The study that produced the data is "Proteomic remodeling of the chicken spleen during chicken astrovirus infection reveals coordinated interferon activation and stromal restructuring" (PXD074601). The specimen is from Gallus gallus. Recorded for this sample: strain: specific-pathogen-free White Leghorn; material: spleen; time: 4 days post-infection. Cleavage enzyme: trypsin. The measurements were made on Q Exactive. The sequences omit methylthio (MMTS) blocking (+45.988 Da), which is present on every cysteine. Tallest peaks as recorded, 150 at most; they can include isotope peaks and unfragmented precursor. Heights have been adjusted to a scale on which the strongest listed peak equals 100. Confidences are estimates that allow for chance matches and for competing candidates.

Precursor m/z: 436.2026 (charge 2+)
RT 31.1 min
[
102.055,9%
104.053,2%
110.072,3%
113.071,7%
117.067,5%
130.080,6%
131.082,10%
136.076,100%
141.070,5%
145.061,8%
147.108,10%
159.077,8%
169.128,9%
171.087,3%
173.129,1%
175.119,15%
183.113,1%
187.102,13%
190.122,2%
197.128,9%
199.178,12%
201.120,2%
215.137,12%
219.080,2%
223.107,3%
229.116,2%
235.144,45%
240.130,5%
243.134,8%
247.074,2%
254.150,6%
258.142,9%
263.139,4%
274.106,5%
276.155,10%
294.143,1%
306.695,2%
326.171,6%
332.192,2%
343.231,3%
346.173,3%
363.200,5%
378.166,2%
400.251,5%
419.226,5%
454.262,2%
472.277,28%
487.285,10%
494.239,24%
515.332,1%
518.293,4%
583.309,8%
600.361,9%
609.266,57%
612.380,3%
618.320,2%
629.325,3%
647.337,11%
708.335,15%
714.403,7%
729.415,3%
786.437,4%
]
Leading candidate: YVDMSTR
Certainty: 0.99
Modifications: none
Formula: C36H58N10O13S
Calculated mass: 870.3906 Da
Mass error: +0.1 ppm
Backbone bonds with an ion: 5 of 6
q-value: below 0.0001
Source protein: ATP synthase peripheral stalk subunit OSCP, mitochondrial (ATP5O, A0A8V0Y9X9)
Order taken from the database: S5-T6
Annotation: immonium M (104.053), immonium Y (136.076), y1 (175.119), int(MS) (219.080), a2 (235.144), int(DM) (247.074), b2 (263.139), y3-17 (346.173), y3 (363.200), b3 (378.166), y4 (494.239), y5 (609.266), y6 (708.335)